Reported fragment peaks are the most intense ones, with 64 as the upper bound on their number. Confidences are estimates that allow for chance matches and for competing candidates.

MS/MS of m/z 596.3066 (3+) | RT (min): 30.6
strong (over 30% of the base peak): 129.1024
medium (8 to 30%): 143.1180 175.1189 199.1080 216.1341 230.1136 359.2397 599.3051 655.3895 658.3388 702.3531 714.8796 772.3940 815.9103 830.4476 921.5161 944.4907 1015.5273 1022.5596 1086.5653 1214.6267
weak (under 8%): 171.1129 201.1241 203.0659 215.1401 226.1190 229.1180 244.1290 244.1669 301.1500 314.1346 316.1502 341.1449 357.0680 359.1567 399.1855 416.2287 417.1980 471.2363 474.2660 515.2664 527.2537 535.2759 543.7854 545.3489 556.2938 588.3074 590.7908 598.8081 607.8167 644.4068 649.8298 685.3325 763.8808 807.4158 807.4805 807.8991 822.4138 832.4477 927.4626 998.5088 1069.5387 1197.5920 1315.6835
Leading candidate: (+57.02)-VSDLTQAANKNNDALR [fairly confident]
Modified residues: carbamidomethylation on the N-terminus | Explained intensity: 74% | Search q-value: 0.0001 | Measured neutral mass: 1785.898 Da | Order not fixed by the main ion series: A14-L15
Peak annotations: y1+ 175.1189; y3+ 359.2397; y4+ 474.2660; y5+ 588.3074; y6+ 702.3531; y7+ 830.4476; y8+ 944.4907; y9+ 1015.5273; y10+ 1086.5653; y10++ 543.7854; y11+ 1214.6267; y11++ 607.8167; y12++ 658.3388; y13++ 714.8796; y14+++ 515.2664; y15++ 815.9103; b2+ 244.1290; b3+ 359.1567; y6-NH3+ 685.3325; y8-NH3+ 927.4626; y9-NH3+ 998.5088; y10-NH3+ 1069.5387; y10-NH3++ 535.2759; y11-NH3+ 1197.5920; y11-H2O++ 598.8081; y11-NH3++ 599.3051; y12-NH3++ 649.8298; y14-NH3++ 763.8808; b2-H2O+ 226.1190; b3-H2O+ 341.1449; a1+ 129.1024; a2+ 216.1341; int(DL-CO) 201.1241; int(SD) 203.0659; int(LT) 215.1401; int(DL) 229.1180; int(TQ) 230.1136; int(TQA) 301.1500; int(SDL) 316.1502; int(SDLT) 417.1980

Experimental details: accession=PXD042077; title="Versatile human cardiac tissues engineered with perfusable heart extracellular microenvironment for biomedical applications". This one is from Sus scrofa domesticus. Porcine hearts decellularized and processed to ECM hydrogel; bottom-up proteomics digestion; LC-MS/MS on Q Exactive HF. Sample details: material: decellularized heart extracellular matrix hydrogel. The digest was prepared with trypsin. MS/MS on Q Exactive HF, fragmentation by HCD.